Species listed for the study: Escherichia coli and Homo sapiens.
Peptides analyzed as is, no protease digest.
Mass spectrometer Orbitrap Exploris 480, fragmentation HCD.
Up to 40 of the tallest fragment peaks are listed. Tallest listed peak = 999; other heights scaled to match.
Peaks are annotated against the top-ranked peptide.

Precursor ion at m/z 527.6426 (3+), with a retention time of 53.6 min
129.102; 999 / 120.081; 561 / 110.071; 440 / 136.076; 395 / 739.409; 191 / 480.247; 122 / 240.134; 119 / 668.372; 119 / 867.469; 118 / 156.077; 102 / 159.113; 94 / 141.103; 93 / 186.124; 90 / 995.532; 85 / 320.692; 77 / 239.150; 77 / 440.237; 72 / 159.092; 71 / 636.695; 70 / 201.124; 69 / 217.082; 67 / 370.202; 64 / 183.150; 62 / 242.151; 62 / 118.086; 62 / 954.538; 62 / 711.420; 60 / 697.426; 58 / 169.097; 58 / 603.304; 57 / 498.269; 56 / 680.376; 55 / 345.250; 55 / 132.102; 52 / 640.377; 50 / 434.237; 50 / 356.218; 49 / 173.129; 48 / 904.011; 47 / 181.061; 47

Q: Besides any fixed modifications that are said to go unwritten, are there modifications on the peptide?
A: No.

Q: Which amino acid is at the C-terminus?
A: Valine, written V.

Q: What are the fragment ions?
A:
  118.086 y(1) +V
  345.250 y(3) +KV
  173.129 y(3)^2
  169.097 b(2) +AP
  668.372 b(6)
  739.409 b(7) +A
  867.469 b(8) +Q
  434.237 b(8)^2
  995.532 b(9) +Q
  498.269 b(9)^2
  697.426 y(6)-17
  141.103 a(2)
  242.151 a(3)
  640.377 a(6)
  711.420 a(7)

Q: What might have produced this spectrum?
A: APTRELAQQIQKVV - 99%

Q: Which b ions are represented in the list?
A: b2, b6, b7, b8 and b9.

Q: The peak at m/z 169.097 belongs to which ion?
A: At m/z 169.097: b(2), corresponding to the first 2 residues (AP), charge 1+.

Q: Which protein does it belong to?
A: Eukaryotic initiation factor 4A-I (EIF4A1, P60842, Homo sapiens), residues 107 to 120.

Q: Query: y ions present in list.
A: y1 and y3.